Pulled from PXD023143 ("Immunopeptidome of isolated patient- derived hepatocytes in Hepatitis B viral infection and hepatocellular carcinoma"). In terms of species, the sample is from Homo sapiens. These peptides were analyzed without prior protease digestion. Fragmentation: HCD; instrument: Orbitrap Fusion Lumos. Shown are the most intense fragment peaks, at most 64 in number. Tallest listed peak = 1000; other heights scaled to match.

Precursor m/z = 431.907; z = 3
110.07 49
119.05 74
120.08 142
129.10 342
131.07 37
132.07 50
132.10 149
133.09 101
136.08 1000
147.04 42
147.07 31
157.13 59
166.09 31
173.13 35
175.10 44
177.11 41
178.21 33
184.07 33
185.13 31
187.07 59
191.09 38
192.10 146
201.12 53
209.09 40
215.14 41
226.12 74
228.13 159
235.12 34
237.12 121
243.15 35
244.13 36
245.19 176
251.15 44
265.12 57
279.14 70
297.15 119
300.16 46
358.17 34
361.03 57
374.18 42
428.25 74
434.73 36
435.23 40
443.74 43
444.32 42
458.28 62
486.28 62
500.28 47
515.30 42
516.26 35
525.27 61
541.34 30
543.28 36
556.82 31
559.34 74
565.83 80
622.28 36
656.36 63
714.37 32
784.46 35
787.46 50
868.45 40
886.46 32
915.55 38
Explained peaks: y1+ +L (132.10), y2+ +L (245.19), y4+ +KA (444.32), y5+ +D (559.34), y7+ +DL (787.46), y8+ +K (915.55), y8++ (458.28), y9++ +N (515.30), y10++ +T (565.83), b2+ +YT (265.12), b5+ +NKD (622.28), b9++ (525.27), y5-H2O+ (541.34), y10-H2O++ (556.82), b9-H2O++ (516.26), a2+ (237.12), internal AL-CO (157.13), internal AL (185.13), internal NK (243.15), internal KD (244.13), internal NKD (358.17), internal LDKA (428.25), imm Y (136.08)
Likeliest peptide: YTNKDLDKALL (prob. 99%)
Mods: none; Calculated mass: 1292.6976 Da; Matched intensity: 48%; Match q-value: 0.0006; Species: Homo sapiens; Precursor neutral mass: 1292.699 Da; Stretches of unproven order: K8-A9